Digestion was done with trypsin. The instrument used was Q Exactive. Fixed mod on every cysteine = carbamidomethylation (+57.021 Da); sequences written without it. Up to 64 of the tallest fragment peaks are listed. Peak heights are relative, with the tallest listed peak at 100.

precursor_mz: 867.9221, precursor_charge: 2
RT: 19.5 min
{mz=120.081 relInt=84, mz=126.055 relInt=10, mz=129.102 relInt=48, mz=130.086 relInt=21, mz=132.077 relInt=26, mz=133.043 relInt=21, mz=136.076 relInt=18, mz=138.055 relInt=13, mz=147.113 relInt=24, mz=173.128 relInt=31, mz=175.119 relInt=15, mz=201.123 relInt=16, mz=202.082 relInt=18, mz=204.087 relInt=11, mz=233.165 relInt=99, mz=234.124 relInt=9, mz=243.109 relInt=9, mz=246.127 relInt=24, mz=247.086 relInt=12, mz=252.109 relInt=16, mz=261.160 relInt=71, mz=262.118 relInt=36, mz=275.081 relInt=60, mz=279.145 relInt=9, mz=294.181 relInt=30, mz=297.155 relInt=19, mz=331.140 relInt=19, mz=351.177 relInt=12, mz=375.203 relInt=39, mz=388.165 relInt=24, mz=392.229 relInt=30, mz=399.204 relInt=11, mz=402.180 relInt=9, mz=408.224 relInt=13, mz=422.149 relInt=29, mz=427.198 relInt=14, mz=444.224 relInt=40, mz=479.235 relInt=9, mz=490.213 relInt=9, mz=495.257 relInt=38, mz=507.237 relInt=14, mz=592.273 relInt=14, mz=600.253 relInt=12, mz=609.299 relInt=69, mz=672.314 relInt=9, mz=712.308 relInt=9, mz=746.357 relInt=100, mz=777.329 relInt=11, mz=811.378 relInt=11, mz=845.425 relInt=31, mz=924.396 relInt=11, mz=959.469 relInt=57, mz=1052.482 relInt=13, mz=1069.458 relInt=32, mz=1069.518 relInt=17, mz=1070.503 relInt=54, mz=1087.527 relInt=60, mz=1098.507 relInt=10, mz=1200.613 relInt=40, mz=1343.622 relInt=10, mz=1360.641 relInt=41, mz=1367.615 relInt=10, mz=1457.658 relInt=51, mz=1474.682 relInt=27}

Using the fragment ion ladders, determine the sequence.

Given a precursor m/z of 867.9221 and a charge of 2+, the neutral mass equals 1733.830 Da.

y ions, from the C-terminus, starting at water plus a proton (19.018):
y1 147.113: +128.095 = K
y2 294.181: +147.068 = F
y3 408.224: +114.043 = N
y4 495.257: +87.033 = S
y5 609.299: +114.042 = N
y6 746.357: +137.058 = H
y7 845.425: +99.068 = V
y8 959.469: +114.044 = N
y9 1087.527: +128.058 = Q
y10 1200.613: +113.086 = L/I
y11 1360.641: +160.028 = C(+57.02)
y12 1474.682: +114.041 = N
Remainder from the last y ion to MH+: 260.15 = a gap consistent with F + L/I

b series, read from the N-terminus, starting from a proton (1.007):
b2 261.160: +260.153 = a gap consistent with F + L/I
b3 375.203: +114.043 = N

From these steps alone: <260.153>NCLQNVHNSNFK. I and L are not distinguished.

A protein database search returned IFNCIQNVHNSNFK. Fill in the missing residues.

260.153 Da is IF, whose residues add up to 260.152.
Peptide mass: 1733.831 Da (calculated).

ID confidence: secure
Peak identities:
147.113  y1 +K
294.181  y2 +F
408.224  y3 +N
495.257  y4 +S
609.299  y5 +N
746.357  y6 +H
845.425  y7 +V
959.469  y8 +N
1087.527  y9 +Q
1200.613  y10 +I
1360.641  y11 +C
1474.682  y12 +N
811.378  y13 2+ +F
261.160  b2 +IF
375.203  b3 +N
129.102  y1-H2O
130.086  y1-NH3
592.273  y5-NH3
1069.518  y9-H2O
1070.503  y9-NH3
1343.622  y11-NH3
672.314  y11-NH3 2+
1457.658  y12-NH3
233.165  a2
202.082  NS internal
234.124  FN-CO internal
243.109  QN internal
247.086  NC-CO internal
252.109  HN internal
262.118  FN internal
275.081  NC internal
351.177  NVH internal
388.165  NCI internal
402.180  CIQ internal
422.149  FNC internal
479.235  QNVH internal
120.081  imm(F)
133.043  imm(C(cam))